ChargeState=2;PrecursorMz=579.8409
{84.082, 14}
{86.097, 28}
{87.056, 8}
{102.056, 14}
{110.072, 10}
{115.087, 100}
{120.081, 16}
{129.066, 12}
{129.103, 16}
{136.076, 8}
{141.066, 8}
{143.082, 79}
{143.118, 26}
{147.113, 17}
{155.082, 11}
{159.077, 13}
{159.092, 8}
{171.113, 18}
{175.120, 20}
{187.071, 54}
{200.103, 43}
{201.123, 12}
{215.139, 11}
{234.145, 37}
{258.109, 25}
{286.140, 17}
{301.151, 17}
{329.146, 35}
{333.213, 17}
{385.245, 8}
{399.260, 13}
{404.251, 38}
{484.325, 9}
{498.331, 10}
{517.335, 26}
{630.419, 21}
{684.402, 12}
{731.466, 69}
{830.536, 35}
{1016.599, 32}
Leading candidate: AAGEVTLIAVSK 99%
PTMs: none
Calculated monoisotopic mass: 1157.6656 Da
Precursor mass error: +1.4 ppm
From protein: Pyridoxal phosphate homeostasis protein (Pden_2762, A1B5Q2)
Measured neutral mass: 1157.667 Da
Assignments:
147.113 y1
234.145 y2
333.213 y3
404.251 y4
517.335 y5
630.419 y6
731.466 y7
830.536 y8
1016.599 y10
143.082 b2
200.103 b3
329.146 b4
129.103 y1-H2O
115.087 a2
301.151 a4
129.066 internal AG
143.118 internal AV-CO
159.077 internal GE-CO
171.113 internal AV
187.071 internal GE
201.123 internal VT
215.139 internal TL
258.109 internal AGE
286.140 internal GEV
399.260 internal TLIA
84.082 K-NH3 immonium
86.097 L/I immonium
102.056 E immonium

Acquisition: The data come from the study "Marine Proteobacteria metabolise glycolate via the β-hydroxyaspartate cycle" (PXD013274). Sample origin: Paracoccus denitrificans PD1222. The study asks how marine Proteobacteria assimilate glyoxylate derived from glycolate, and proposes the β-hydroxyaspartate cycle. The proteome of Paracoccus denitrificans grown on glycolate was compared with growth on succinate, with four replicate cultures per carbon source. Experimental condition: strain: PD1222; material: cells; time: mid-exponential phase; extract: SDS lysate, tryptic peptides (SP3). The enzyme used for digestion was trypsin. The instrument in this experiment was Q Exactive.